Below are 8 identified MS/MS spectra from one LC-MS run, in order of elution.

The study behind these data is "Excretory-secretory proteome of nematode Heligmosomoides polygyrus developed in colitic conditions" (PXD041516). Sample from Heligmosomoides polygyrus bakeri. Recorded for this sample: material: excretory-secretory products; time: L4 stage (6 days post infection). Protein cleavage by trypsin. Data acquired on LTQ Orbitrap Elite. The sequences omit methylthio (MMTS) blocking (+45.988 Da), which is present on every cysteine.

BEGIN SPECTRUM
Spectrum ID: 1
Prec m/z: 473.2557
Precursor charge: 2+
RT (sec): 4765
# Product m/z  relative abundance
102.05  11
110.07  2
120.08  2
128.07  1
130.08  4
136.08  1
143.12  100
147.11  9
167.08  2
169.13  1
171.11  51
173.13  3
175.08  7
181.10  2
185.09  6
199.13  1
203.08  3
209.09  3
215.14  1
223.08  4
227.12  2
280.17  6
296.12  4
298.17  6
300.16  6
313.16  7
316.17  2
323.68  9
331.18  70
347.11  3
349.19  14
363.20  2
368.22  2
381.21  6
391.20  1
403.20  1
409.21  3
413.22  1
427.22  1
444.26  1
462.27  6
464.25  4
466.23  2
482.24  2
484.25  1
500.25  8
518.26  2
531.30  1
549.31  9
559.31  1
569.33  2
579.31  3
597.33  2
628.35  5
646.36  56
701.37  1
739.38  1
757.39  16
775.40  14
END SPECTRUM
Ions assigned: 102.05 Imm-E, 143.12 a2, 147.11 y1, 167.08 int PS-H2O, 171.11 b2, 185.09 int PS, 300.16 b3, 316.17 int LW[Oxidation], 323.68 y5++, 331.18 y2-H2O, 349.19 y2, 403.20 int SLW[Oxidation], 427.22 int LEPS, 444.26 y3-H2O, 462.27 y3, 464.25 precursor-H2O++, 466.23 b5-H2O, 484.25 b5, 500.25 int PSLW[Oxidation], 531.30 y4-H2O, 549.31 y4, 569.33 a6, 579.31 b6-H2O, 597.33 b6, 628.35 y5-H2O, 646.36 y5, 757.39 y6-H2O, 775.40 y6
Interpretation: GLEPSLW[Oxidation]K
Estimated confidence: good, 90%
Elemental formula: C44H68N10O13; Precursor error: +0.1 ppm; Matched intensity: 82%

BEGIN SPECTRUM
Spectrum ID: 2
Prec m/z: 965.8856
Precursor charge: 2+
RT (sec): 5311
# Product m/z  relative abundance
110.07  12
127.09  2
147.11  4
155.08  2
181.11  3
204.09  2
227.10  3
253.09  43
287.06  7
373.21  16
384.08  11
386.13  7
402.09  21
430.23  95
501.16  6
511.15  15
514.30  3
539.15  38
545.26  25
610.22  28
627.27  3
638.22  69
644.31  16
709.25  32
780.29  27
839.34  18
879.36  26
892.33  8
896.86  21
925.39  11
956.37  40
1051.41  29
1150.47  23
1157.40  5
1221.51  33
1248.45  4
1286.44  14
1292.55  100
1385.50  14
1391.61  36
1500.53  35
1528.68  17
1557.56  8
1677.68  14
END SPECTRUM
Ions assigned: 110.07 Imm-H, 127.09 int GP-CO, 147.11 y1, 155.08 int GP, 227.10 int PE, 253.09 b2, 287.06 int CH, 373.21 y3, 384.08 b3-H2O, 386.13 int CHV, 402.09 b3, 430.23 y4, 501.16 int DCHV, 511.15 a4, 539.15 b4, 545.26 y5, 610.22 a5, 638.22 b5, 709.25 b6, 780.29 b7, 839.34 y15++, 879.36 b8, 892.33 b16++, 896.86 y16++, 956.37 precursor-H2O++, 1051.41 y9, 1150.47 y10, 1157.40 b10, 1221.51 y11, 1286.44 b11, 1292.55 y12, 1385.50 b12, 1391.61 y13, 1500.53 b13, 1528.68 y14, 1557.56 b14, 1677.68 y15
Interpretation: HDCHVAAVCEEVDGPEK at M+1
Estimated confidence: firm, 99%
Elemental formula: C77H120N22O28S4; Matched intensity: 95%

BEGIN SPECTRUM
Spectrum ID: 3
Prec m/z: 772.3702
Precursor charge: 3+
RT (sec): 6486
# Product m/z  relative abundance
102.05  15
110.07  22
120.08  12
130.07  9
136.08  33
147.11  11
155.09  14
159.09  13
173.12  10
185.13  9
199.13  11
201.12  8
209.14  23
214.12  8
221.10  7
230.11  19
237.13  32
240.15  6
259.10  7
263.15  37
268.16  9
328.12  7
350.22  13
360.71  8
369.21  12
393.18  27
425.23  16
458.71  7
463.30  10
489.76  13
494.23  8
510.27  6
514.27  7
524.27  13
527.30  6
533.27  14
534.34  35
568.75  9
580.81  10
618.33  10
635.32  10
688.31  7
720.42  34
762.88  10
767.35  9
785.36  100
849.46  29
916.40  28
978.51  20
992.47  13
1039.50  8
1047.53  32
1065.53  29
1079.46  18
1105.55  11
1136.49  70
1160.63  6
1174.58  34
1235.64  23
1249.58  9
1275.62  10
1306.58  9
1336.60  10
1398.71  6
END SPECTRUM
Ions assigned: 102.05 Imm-E, 110.07 Imm-H, 136.08 Imm-Y, 147.11 y1, 159.09 Imm-W, 209.14 a2, 237.13 b2, 350.22 b3, 360.71 b6++, 393.18 y3, 425.23 b7++, 458.71 y8++, 463.30 b4, 489.76 b8++, 494.23 y4, 524.27 b9-H2O++, 533.27 b9++, 534.34 b5, 568.75 y10++, 580.81 b10-H2O++, 618.33 b11++, 688.31 y6, 720.42 b6, 767.35 y7-H2O, 785.36 y7, 849.46 b7, 916.40 y8, 978.51 b8, 1039.50 y18++, 1047.53 b9-H2O, 1065.53 b9, 1079.46 y9, 1136.49 y10, 1235.64 b11, 1249.58 y11, 1336.60 y12, 1398.71 b12
Interpretation: HVILAWEESIGYMPGHTMDK at M+1
Estimated confidence: firm, 99%
Elemental formula: C104H156N26O30S2; Matched intensity: 72%

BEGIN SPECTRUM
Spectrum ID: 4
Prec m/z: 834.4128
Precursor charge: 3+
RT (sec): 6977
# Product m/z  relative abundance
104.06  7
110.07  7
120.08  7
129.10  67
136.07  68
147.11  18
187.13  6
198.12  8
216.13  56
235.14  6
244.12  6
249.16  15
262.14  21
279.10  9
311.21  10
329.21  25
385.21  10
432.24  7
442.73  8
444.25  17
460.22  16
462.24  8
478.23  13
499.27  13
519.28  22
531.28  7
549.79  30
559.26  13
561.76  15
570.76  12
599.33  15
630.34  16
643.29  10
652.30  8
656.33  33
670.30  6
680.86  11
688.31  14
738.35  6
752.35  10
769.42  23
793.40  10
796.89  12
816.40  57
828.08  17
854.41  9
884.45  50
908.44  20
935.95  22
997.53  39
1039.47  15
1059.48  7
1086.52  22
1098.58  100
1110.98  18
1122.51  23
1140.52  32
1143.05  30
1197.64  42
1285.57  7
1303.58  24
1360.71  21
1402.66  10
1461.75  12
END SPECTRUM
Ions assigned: 110.07 Imm-H, 129.10 y1-H2O, 136.07 Imm-Y, 147.11 y1, 198.12 b2-H2O, 216.13 b2, 262.14 y2, 279.10 int YD, 311.21 b3-H2O, 329.21 b3, 385.21 y7++, 432.24 y4, 442.73 y8++, 444.25 b4, 499.27 y9++, 519.28 y5, 531.28 b5, 549.79 y10++, 561.76 b10-H2O++, 570.76 b10++, 599.33 y11++, 630.34 b6, 643.29 b11-H2O++, 652.30 b11++, 656.33 y6, 680.86 y12++, 752.35 b13++, 769.42 y7, 793.40 b7, 828.08 precursor-H2O+++, 854.41 y15++, 884.45 y8, 908.44 b8, 935.95 y16++, 997.53 y9, 1039.47 b9, 1086.52 y19++, 1098.58 y10, 1122.51 b10-H2O, 1140.52 b10, 1143.05 y20++, 1197.64 y11, 1285.57 b11-H2O, 1303.58 b11, 1360.71 y12, 1402.66 b12, 1461.75 y13
Interpretation: SKIDSVYDMTYVTLDIHSAVDK at M+1
Estimated confidence: firm, 99%
Elemental formula: C110H174N26O38S; Matched intensity: 83%

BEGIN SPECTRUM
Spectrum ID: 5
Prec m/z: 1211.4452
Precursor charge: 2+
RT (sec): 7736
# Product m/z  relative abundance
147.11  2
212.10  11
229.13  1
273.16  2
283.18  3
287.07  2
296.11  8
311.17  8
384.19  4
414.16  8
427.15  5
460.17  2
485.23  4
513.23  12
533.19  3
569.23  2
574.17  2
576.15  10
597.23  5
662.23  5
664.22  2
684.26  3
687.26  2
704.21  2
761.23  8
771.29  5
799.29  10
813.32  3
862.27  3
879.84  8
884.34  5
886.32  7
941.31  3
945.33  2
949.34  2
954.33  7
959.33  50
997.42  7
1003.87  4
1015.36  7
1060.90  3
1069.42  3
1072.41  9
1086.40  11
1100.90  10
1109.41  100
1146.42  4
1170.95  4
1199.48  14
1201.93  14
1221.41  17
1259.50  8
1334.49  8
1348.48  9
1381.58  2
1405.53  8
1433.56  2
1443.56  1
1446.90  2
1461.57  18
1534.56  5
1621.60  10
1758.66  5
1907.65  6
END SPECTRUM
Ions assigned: 147.11 y1, 212.10 int PN, 296.11 y2, 311.17 int PNV, 384.19 int PTGQ, 414.16 b4, 427.15 y3, 460.17 int PNVC, 513.23 b5, 533.19 int PTGQC, 576.15 y4, 597.23 int PNVCH, 662.23 b6, 664.22 int PTGQCM, 684.26 int PNVCHS, 704.21 y5, 761.23 y6, 771.29 b14-NH3++, 799.29 b7, 862.27 y7, 879.84 y15++, 886.32 b8, 941.31 y8-H2O, 945.33 y16-H2O++, 954.33 y16++, 959.33 y8, 1003.87 y17++, 1015.36 b9, 1060.90 y18++, 1072.41 y9, 1086.40 b10, 1100.90 y19-NH3++, 1109.41 y19++, 1199.48 b11, 1201.93 precursor-NH3++, 1221.41 y10, 1334.49 y11, 1348.48 b12, 1405.53 y12, 1433.56 a13, 1443.56 b13-H2O, 1461.57 b13, 1534.56 y13, 1621.60 y14, 1758.66 y15, 1907.65 y16
Interpretation: SDPNVCHSEAICLPTGQCMCK at M+2
Estimated confidence: firm, 99%
Elemental formula: C93H154N26O31S9; Matched intensity: 89%

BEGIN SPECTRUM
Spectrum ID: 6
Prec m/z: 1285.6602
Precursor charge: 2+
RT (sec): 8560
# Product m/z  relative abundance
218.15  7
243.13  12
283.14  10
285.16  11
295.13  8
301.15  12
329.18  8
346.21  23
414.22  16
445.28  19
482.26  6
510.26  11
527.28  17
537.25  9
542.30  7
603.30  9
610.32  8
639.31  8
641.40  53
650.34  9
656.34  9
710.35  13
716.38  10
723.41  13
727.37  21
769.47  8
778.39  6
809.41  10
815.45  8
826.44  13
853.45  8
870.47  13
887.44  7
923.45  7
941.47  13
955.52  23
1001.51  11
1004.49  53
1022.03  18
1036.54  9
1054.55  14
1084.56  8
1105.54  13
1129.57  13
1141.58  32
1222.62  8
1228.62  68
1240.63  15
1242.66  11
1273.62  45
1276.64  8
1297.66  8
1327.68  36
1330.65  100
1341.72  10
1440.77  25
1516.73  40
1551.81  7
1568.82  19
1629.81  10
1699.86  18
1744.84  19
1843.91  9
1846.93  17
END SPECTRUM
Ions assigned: 218.15 y2, 243.13 b2, 285.16 int LGN, 329.18 y3-NH3, 346.21 y3, 445.28 y4, 510.26 b5-NH3, 527.28 b5, 603.30 int PVFMQ, 641.40 y6, 716.38 int PVFMQL, 723.41 b7, 853.45 b8-NH3, 870.47 b8, 955.52 y9, 1001.51 b9, 1022.03 y19++, 1084.56 y10, 1129.57 b10, 1141.58 y11, 1228.62 y12, 1242.66 b11, 1276.64 precursor-NH3++, 1327.68 y13, 1341.72 b12, 1440.77 y14, 1551.81 y15-NH3, 1568.82 y15, 1699.86 y16, 1846.93 y17
Interpretation: IELGNPVFMQLVSGEGEQPVVQAK at M+1
Estimated confidence: good, 90%
Elemental formula: C114H185N29O36S; Matched intensity: 49%

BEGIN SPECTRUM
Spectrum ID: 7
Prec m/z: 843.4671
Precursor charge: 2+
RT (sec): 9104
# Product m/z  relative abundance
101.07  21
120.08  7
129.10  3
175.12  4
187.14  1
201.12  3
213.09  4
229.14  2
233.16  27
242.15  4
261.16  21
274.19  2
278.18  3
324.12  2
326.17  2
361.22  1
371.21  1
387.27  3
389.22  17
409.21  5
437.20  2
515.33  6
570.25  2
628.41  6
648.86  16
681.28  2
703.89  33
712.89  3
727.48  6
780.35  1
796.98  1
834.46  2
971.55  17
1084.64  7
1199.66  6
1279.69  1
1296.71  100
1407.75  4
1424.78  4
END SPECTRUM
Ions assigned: 101.07 Imm-Q, 120.08 Imm-F, 175.12 y1, 213.09 int PD, 233.16 a2, 242.15 int LQ, 261.16 b2, 274.19 y2, 326.17 int PDI, 361.22 a3, 371.21 b3-H2O, 387.27 y3, 389.22 b3, 515.33 y4, 628.41 y5, 648.86 y11++, 703.89 y12-H2O++, 712.89 y12++, 727.48 y6, 834.46 precursor-NH3++, 971.55 y8, 1084.64 y9, 1199.66 y10, 1279.69 y11-NH3, 1296.71 y11, 1407.75 y12-NH3, 1424.78 y12
Interpretation: FLQPDIEDVIQLVR at M+1
Estimated confidence: firm, 99%
Elemental formula: C77H125N19O23; Matched intensity: 92%

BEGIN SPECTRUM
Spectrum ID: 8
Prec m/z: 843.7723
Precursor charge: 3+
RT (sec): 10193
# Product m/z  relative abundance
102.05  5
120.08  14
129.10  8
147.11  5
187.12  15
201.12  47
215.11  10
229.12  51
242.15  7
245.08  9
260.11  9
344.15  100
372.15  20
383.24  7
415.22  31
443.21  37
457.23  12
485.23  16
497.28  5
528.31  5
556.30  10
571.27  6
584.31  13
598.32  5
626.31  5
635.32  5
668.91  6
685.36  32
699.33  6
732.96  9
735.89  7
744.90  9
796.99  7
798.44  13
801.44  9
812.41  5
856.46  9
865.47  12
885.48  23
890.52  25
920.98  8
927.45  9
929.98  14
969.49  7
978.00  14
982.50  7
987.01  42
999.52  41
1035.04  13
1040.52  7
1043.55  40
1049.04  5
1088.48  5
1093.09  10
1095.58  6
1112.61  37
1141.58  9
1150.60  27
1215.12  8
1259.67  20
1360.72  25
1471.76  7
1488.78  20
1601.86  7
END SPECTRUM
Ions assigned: 102.05 Imm-E, 120.08 Imm-F, 201.12 a2, 229.12 b2, 344.15 b3, 372.15 int NEQ, 383.24 y3, 415.22 a4, 443.21 b4, 457.23 int EDVI, 485.23 int INEQ, 497.28 y4, 528.31 a5, 556.30 b5, 584.31 y5, 685.36 y6, 735.89 y13-H2O++, 744.90 y13++, 798.44 y7, 801.44 y14++, 856.46 y15-H2O++, 865.47 y15++, 885.48 y8, 920.98 y16-H2O++, 927.45 b8, 929.98 y16++, 978.00 y17-H2O++, 982.50 y9-NH3, 987.01 y17++, 999.52 y9, 1035.04 y18-NH3++, 1040.52 b9, 1043.55 y18++, 1093.09 y19++, 1095.58 y10-NH3, 1112.61 y10, 1150.60 y20++, 1215.12 y21++, 1259.67 y11, 1360.72 y12, 1471.76 y13-NH3, 1488.78 y13, 1601.86 y14
Interpretation: VEDVINEQIQTFLNSITSNHVK at M+1
Estimated confidence: firm, 99%
Elemental formula: C110H178N30O38; Matched intensity: 84%